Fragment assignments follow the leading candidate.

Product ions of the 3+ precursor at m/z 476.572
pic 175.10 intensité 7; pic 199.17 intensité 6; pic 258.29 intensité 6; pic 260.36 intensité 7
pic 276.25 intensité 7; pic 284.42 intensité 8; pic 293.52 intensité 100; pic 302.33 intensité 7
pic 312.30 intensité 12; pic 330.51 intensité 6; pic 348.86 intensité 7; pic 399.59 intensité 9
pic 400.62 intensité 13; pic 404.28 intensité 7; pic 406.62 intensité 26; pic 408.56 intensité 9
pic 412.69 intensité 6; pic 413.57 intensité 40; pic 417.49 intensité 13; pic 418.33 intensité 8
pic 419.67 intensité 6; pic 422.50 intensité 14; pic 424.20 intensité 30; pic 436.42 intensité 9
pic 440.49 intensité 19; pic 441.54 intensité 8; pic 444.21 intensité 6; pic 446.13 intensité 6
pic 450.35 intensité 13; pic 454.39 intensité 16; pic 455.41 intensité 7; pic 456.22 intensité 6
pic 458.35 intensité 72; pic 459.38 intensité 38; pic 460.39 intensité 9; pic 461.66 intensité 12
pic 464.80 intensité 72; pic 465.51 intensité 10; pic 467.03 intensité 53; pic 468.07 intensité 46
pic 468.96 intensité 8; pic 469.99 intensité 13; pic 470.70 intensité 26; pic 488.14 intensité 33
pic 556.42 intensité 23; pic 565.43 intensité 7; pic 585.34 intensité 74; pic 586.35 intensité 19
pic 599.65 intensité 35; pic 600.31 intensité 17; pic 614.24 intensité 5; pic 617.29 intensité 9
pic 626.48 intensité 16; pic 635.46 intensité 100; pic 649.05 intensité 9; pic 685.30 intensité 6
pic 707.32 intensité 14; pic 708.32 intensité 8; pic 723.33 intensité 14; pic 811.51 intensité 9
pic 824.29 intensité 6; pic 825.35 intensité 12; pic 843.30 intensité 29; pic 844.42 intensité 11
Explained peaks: 175.10 [y1]; 406.62 [y7 2+]; 422.50 [b8 2+]; 424.20 [y11 3+]; 461.66 [b9-H2O 2+]; 488.14 [y4]; 556.42 [y9 2+]; 585.34 [y5]; 586.35 [y5 isotope]; 599.65 [y10 2+]; 617.29 [b6]; 635.46 [y11 2+]; 811.51 [y7]; 825.35 [b8-H2O]; 843.30 [b8]; 844.42 [b8 isotope]
Suggested sequence: GTASHYPEPANKR - firm
Formula: C61H94N20O20; Share of listed intensity explained: 35%; Protein: Malic enzyme (BEMITA_LOCUS8305, A0A9P0C904); Protein positions: 572-584; Precursor neutral mass: 1426.694 Da

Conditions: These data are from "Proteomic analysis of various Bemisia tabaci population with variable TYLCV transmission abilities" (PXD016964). Derived from Bemisia tabaci. Experimental condition: material: whole adult insects; medium: cotton seedlings. Protease used: trypsin. Measurements were performed with LTQ Orbitrap Velos as the instrument. Fragment tolerance: 0.5 m/z.